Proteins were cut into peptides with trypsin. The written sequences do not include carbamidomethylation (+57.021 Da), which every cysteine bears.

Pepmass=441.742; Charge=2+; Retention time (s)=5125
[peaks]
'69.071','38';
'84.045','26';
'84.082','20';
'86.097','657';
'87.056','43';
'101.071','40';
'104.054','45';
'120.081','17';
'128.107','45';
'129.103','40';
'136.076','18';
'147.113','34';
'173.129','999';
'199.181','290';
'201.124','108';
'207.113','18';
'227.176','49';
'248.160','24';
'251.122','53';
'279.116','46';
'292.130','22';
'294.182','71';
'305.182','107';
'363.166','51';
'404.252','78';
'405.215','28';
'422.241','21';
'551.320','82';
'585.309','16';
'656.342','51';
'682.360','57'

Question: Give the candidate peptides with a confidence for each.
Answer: SIMFVGTK
Est. probability: 99%

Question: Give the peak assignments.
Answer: 147.11 is y1, 248.16 is y2, 305.18 is y3, 404.25 is y4, 551.32 is y5, 682.36 is y6, 201.12 is b2, 129.10 is y1-H2O, 173.13 is a2, 251.12 is internal MF-CO, 279.12 is internal MF, 405.22 is internal FVGT, 84.08 is imm(K-NH3), 86.10 is imm(L/I), 104.05 is imm(M), 120.08 is imm(F)

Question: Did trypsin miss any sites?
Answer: The peptide contains none.

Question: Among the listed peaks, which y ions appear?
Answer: y1, y2, y3, y4, y5 and y6.